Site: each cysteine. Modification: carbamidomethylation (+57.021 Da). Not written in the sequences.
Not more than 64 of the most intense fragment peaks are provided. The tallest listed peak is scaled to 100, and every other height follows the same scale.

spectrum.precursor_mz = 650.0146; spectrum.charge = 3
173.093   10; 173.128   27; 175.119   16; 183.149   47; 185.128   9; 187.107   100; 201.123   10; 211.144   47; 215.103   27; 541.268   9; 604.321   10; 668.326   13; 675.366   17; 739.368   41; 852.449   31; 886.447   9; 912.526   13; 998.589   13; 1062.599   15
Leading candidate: DVTGTVEAIPLIASSIM[Oxidation]SK
Confidence in the match: 90%
Molecular formula: C84H146N20O30S | Matched intensity: 87% | Bonds covered: 5 of 18 | Order not fixed by the main ion series: D1-V2, T3-I9, P10-L11, S14-K19
Ion assignments:
173.128,int(VT-CO)
183.149,int(IP-CO)
185.128,int(AI)
187.107,a2
201.123,int(VT)
211.144,int(IP)
215.103,b2
668.326,y6
675.366,y7-CH4SO
739.368,y7
852.449,y8
886.447,b9
998.589,y10-CH4SO
1062.599,y10

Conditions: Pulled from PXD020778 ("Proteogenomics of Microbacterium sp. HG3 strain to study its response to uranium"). Sample from Microbacterium sp. Proteins were digested with trypsin. Instrument: Q Exactive HF.